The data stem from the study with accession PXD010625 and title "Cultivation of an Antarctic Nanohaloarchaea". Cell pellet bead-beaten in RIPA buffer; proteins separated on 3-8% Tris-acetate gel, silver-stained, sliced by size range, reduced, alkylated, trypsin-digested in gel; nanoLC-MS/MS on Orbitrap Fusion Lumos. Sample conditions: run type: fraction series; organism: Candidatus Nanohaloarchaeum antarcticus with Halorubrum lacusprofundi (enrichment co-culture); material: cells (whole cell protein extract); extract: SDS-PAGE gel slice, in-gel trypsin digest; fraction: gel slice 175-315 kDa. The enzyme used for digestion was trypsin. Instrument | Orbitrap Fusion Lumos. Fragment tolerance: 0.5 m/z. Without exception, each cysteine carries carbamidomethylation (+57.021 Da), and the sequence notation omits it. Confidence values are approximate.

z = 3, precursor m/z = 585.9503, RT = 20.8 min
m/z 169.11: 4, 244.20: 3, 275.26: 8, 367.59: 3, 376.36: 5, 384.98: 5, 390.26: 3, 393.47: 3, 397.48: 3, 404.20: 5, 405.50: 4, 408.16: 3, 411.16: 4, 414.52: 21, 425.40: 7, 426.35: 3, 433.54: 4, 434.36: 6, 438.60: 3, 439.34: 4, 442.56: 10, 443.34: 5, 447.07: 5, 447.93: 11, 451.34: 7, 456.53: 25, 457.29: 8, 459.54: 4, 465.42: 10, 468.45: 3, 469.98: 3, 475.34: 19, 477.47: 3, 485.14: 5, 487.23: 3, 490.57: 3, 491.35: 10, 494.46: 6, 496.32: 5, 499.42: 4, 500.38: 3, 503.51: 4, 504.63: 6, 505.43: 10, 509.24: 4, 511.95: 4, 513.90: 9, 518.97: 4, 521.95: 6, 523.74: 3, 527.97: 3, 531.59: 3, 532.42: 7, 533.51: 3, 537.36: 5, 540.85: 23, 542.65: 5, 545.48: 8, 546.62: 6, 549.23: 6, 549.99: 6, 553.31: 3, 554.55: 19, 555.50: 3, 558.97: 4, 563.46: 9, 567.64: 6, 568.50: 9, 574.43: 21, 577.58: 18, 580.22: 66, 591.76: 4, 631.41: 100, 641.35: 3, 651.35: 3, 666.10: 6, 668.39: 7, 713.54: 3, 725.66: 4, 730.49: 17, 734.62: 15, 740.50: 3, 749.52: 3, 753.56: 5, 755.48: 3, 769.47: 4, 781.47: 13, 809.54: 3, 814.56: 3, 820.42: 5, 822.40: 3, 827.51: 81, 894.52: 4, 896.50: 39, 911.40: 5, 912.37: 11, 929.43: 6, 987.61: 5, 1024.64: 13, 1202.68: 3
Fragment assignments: 404.20 y_3+, 408.16 b_3-H2O+, 414.52 y_8++, 456.53 b_7-H2O++, 465.42 b_7++, 475.34 y_4+, 494.46 y_9++, 513.90 b_8++, 554.55 b_9-H2O++, 563.46 b_9++, 574.43 y_5+, 580.22 prec-H2O+++, 631.41 y_6+, 641.35 b_11++, 651.35 b_5-NH3+, 668.39 b_5+, 730.49 y_7+, 734.62 y_13++, 769.47 b_6+, 814.56 y_14++, 827.51 y_8+, 911.40 b_7-H2O+, 912.37 b_7-NH3+, 929.43 b_7+, 987.61 y_9+, 1202.68 y_11+
Match: QCHKNTCPVGVATQR
Posterior probability: 99%
Modified residues: only the fixed ones
Elemental formula: C70H118N26O23S2
Error: -0.8 ppm
Matched intensity: 52%
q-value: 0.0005
Observed mass: 1754.829 Da